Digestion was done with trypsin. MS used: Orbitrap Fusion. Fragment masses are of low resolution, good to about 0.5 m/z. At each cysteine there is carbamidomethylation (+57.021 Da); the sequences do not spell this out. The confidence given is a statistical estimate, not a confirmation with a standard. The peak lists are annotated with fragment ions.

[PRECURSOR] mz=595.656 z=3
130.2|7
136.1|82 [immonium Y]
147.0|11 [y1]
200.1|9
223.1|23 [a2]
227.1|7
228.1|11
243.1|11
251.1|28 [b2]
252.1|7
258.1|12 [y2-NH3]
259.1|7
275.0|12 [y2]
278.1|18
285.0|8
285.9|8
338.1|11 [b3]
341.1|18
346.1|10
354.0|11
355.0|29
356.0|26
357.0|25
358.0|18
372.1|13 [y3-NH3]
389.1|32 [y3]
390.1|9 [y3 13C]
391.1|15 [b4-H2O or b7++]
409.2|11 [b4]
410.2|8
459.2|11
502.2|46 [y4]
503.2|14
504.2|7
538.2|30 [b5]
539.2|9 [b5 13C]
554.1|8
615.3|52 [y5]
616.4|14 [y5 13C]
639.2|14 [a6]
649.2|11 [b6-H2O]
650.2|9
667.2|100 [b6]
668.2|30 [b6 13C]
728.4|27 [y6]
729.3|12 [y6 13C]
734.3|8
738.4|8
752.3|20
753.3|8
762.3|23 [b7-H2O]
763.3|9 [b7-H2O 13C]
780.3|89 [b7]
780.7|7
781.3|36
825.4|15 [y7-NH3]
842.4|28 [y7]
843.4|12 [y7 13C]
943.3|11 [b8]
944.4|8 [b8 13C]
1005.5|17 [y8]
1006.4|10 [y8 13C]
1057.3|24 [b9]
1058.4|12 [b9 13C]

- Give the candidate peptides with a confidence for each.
  HLSAEEIYNLLLNQK
Chance of being right: 0.99

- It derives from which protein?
  Ferric uptake regulator, Fur family (Tery_3404, Q10Z19), residues 39 to 53.